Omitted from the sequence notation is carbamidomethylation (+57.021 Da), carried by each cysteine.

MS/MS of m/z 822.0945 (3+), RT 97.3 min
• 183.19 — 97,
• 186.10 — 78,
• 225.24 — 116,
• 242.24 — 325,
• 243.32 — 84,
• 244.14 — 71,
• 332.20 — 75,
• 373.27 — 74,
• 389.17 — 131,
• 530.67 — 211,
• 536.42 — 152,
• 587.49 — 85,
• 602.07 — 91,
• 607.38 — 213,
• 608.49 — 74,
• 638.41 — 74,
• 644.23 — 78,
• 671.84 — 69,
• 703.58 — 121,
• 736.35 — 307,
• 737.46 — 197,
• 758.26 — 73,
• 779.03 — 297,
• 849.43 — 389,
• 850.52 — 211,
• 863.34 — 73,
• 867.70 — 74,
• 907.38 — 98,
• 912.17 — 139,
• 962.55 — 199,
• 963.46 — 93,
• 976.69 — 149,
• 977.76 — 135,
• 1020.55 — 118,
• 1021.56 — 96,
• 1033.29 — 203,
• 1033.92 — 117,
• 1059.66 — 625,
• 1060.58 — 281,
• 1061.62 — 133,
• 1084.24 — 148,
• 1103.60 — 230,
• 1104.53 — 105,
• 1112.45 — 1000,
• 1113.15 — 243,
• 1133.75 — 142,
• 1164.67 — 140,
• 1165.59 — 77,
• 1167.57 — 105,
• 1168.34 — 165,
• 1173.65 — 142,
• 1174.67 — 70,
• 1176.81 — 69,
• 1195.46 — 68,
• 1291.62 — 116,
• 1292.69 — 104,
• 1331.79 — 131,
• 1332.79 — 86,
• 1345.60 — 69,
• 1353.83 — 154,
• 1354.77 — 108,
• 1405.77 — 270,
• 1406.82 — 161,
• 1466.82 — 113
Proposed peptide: IQGTLEDQIISANPLLEAFGNAK, carrying a sodium ion in place of a proton (+21.982 Da) at an undetermined site
Probability: 0.90
Taxon: Homo sapiens; Measured neutral mass: 2463.262 Da
Peaks accounted for:
ion	m/z
y3	332.20
y4	389.17
y5	536.42
y6	607.38
y7	736.35
y8	849.43
y9	962.55
y10	1059.66
y11	1173.65
y11++	587.49
y13	1331.79
y17++	912.17
y18++	976.69
y19++	1033.29
y21++	1112.45
b2	242.24
b8	907.38
b9	1020.55
b10	1133.75
b12	1291.62
b13	1405.77
b13++	703.58
b2-NH3	225.24
b11-H2O++	602.07
y6 M+1	608.49
y8 M+1	850.52
y9 M+1	963.46
b9 M+1	1021.56
y10 M+1	1060.58
y11 M+1	1174.67
b12 M+1	1292.69
y13 M+1	1332.79
b13 M+1	1406.82

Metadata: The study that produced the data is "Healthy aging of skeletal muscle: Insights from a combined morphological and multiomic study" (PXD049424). Taxonomy: Homo sapiens. Recorded for this sample: material: skeletal muscle biopsy; clinical group: healthy (no neuromuscular disorder); extract: whole tissue protein lysate, tryptic digest. Protease for the digest: trypsin. Mass spectrometer Orbitrap Fusion Lumos, fragmentation HCD. Low-resolution MS/MS; allow 0.5 m/z on fragment masses.